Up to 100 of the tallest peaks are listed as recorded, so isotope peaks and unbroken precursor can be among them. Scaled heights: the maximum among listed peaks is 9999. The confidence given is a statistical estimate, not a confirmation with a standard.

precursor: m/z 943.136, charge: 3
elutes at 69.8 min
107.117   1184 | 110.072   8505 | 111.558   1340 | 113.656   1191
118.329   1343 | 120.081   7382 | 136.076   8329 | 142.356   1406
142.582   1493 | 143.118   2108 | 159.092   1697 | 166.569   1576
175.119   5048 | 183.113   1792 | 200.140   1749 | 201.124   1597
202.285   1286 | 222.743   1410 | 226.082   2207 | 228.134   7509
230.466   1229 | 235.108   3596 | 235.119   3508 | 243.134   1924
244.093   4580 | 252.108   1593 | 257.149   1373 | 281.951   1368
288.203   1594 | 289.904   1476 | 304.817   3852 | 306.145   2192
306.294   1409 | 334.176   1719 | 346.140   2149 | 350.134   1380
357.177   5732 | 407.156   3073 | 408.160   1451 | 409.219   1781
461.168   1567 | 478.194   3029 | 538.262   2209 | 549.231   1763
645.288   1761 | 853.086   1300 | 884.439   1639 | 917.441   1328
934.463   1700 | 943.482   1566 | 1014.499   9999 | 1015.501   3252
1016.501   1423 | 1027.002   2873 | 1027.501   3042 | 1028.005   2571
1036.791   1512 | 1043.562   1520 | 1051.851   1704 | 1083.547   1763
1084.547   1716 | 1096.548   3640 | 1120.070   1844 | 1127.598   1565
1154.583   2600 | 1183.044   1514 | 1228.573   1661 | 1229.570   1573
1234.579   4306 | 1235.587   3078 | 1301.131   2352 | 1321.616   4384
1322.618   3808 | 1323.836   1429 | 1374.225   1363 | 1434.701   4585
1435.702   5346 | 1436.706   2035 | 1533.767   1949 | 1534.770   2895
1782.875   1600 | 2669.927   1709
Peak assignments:
y1	175.12
y3	409.22
y4	538.26
y7	917.44
y8	1014.50
y10	1234.58
y11	1321.62
y12	1434.70
y13	1533.77
y15^2+	884.44
y18^2+	1027.00
y19^2+	1083.55
y21^2+	1154.58
b2	228.13
b3	357.18
b6-NH3	645.29
a2	200.14
int LS-H2O	183.11
int LS	201.12
int NE-H2O	226.08
int YA	235.11
int PH	235.12
int LE	243.13
int NE	244.09
int YAA	306.15
int SFV	334.18
int DSF	350.13
int NEY	407.16
int NEYA	478.19
Imm-H	110.07
Imm-F	120.08
Imm-Y	136.08
int NEY isotope	408.16
y8 isotope	1015.50
y8 2nd isotope	1016.50
y18^2+ isotope	1027.50
y18^2+ 2nd isotope	1028.01
y10 isotope	1235.59
y11 isotope	1322.62
y12 isotope	1435.70
y12 2nd isotope	1436.71
y13 isotope	1534.77
Best match: INEYAALGIDSFVLSGYPHLEEAYR, very high
Theoretical neutral mass: 2826.3865 Da | Explained intensity: 68% | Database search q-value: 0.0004 | Taxon: Escherichia coli | Observed mass: 2826.386 Da | Residues the ladder does not order: I1-N2, G8-D10, S11-F12, G16-Y17, H19-E21, A23-Y24

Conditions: In terms of species, the sample is from Escherichia coli. Recorded for this sample: strain: K-12 BW25113; material: cell lysate (soluble high molecular weight proteome); treatment: crosslinked with disuccinimidyl suberate; extract: SEC fractions pooled, SCX and hSAX fractionation; fraction: SCX 18, hSAX 10. The peptides come from proteins digested with trypsin. Spectrometer: Q Exactive.